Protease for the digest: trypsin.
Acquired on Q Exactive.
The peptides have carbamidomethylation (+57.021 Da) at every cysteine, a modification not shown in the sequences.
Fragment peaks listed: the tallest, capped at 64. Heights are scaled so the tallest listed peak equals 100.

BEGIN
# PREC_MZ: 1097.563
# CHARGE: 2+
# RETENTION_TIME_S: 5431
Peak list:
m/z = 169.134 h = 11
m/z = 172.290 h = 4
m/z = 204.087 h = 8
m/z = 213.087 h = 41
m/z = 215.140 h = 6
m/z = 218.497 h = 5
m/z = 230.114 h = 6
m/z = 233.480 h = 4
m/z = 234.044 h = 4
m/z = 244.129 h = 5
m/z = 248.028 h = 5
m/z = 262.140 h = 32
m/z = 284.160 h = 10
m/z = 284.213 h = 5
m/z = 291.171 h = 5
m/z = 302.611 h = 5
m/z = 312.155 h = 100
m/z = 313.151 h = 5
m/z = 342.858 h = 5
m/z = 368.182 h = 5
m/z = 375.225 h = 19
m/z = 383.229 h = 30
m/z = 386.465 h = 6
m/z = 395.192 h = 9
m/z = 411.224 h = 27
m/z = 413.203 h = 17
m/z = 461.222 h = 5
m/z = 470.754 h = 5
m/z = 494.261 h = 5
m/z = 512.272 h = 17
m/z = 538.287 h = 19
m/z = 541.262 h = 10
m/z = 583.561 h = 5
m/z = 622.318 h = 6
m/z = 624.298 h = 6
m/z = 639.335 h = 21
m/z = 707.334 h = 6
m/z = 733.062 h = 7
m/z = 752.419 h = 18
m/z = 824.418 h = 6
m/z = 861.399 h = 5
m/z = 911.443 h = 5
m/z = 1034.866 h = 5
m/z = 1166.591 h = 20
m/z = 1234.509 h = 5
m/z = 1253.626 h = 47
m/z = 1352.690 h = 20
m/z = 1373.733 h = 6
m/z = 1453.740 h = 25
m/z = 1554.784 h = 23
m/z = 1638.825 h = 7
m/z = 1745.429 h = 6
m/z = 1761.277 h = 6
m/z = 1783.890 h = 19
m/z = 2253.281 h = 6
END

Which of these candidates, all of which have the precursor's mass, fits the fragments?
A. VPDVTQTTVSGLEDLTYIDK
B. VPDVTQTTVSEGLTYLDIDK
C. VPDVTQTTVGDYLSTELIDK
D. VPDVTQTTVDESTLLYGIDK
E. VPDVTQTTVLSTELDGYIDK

A, peptide VPDVTQTTVSGLEDLTYIDK. The b and y ions that match come to 14 for A, 11 for B, 10 for C, 10 for D and 11 for E.

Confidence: almost certain
Annotation:
m/z 262.140: y2
m/z 375.225: y3
m/z 538.287: y4
m/z 639.335: y5
m/z 752.419: y6
m/z 1166.591: y10
m/z 1253.626: y11
m/z 1352.690: y12
m/z 1453.740: y13
m/z 1554.784: y14
m/z 1783.890: y16
m/z 312.155: b3
m/z 411.224: b4
m/z 512.272: b5
m/z 244.129: y2-H2O
m/z 494.261: b5-H2O
m/z 622.318: b6-H2O
m/z 824.418: b8-H2O
m/z 1638.825: b16-H2O
m/z 169.134: a2
m/z 284.160: a3
m/z 383.229: a4
m/z 213.087: internal PD
m/z 215.140: internal LT
m/z 230.114: internal TQ
m/z 413.203: internal PDVT
m/z 541.262: internal PDVTQ